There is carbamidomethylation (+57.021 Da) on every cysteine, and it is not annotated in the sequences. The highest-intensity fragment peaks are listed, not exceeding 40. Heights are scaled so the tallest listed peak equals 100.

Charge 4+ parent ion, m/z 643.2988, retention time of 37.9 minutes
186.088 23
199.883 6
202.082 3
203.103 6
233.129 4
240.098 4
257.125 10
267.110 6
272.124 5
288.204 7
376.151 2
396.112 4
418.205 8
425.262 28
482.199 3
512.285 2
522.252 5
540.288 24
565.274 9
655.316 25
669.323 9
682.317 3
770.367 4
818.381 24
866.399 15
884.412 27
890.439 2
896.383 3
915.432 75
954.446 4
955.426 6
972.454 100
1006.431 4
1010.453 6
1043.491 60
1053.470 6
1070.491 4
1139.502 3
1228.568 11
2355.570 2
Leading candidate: TTSIHETNWSNAGQAGPYDDHLR [secure]
Modified residues: none
Chemical formula: C109H160N34O39
Cleavages seen: 13 of 22
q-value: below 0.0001
Protein: Titin (A0A5K4F423)
Protein positions: 3349-3371
Precursor neutral mass: 2569.166 Da
Residues the ladder does not order: S3-E6, S10-A12, G13-Q14, L22-R23
Peak identities:
  288.204 y2
  425.262 y3
  655.316 y5
  818.381 y6
  915.432 y7
  972.454 y8
  1043.491 y9
  522.252 y9²⁺
  1228.568 y11
  203.103 b2
  669.323 b6
  770.367 b7
  884.412 b8
  1070.491 b9
  954.446 y8-H2O
  955.426 y8-NH3
  272.124 b3-H2O
  866.399 b8-H2O
  1053.470 b9-NH3
  1139.502 b10-H2O
  186.088 internal NA
  202.082 internal SN
  257.125 internal AGQ
  267.110 internal HE
  376.151 internal PYD
  482.199 internal HETN

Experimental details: This one is from Schistosoma mansoni. The enzyme used for digestion was trypsin.